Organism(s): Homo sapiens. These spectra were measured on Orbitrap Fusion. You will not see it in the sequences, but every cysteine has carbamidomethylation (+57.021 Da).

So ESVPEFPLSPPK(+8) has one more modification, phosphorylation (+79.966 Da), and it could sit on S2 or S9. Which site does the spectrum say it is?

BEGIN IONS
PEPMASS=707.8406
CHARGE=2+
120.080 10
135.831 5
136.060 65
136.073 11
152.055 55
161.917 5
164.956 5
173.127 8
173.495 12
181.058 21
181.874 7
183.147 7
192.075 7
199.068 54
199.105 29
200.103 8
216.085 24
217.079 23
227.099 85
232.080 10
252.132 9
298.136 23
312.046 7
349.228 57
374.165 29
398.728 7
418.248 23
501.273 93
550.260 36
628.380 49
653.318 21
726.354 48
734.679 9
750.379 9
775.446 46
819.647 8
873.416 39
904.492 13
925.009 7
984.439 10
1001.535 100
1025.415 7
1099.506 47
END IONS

Evidence: y6 at 726.354, y7 at 873.416 and y9 at 1099.506. Fits S9. Does not fit S2. ESVPEFPLS(ph)PPK(+8), modified at S9.

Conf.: near certain
Fragment ions: y9-H3PO4 (1001.535), y9-H3PO4++ (501.273), internal PE (227.099), y3 (349.228), b2-H2O (199.068), y6-H3PO4 (628.380), y6 (726.354), y9 (1099.506), y7-H3PO4 (775.446), y7 (873.416), y9++ (550.260), internal PE-CO (199.105), internal PEF (374.165), b3-H2O (298.136), b2 (217.079), y4-H3PO4 (418.248), y8-H3PO4 (904.492), immonium F (120.080), y8-H2O (984.439)